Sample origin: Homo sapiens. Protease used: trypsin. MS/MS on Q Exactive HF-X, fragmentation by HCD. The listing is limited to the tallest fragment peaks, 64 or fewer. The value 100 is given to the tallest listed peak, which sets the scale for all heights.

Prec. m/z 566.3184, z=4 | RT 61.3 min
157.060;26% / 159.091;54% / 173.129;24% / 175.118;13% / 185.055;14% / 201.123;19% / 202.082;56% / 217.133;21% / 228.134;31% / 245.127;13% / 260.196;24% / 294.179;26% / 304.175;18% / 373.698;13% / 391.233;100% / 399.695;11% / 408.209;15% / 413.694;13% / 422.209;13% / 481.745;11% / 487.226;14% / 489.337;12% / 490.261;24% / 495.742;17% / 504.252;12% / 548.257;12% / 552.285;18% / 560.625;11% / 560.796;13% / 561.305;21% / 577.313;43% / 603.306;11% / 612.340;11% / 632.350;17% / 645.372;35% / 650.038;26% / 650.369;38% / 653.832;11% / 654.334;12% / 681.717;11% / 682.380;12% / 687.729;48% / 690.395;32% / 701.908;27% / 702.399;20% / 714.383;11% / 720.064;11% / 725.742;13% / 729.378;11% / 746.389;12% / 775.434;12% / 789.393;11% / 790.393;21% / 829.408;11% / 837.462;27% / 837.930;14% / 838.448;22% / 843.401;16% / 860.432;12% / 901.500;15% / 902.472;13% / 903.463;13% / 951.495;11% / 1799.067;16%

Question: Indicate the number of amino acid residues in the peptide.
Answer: Residue count: 18.

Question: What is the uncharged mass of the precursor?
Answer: In daltons, 2261.244, from (m/z − 1.00728) × 4.

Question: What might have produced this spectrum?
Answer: SNLNRQFLFRPWDVTKLK - 0.99

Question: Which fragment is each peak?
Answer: 260.196 = y2, 489.337 = y4, 645.372 = y10^2, 701.908 = y11^2, 775.434 = y12^2, 650.038 = y15^3, 687.729 = y16^3, 725.742 = y17^3, 202.082 = b2, 860.432 = b7, 560.796 = b9^2, 837.930 = b13^2, 185.055 = b2-NH3, 843.401 = b7-NH3, 422.209 = b7-NH3^2, 552.285 = b9-NH3^2, 829.408 = b13-NH3^2, 159.091 = W immonium, 650.369 = y15^3 M+1
Another precursor seems to contribute: RFKEANNFLWPFK (3+), giving 294.179 = y2, 304.175 = b2, 391.233 = y3, 577.313 = y4, 632.350 = b5, 690.395 = y5, 746.389 = b6, 837.462 = y6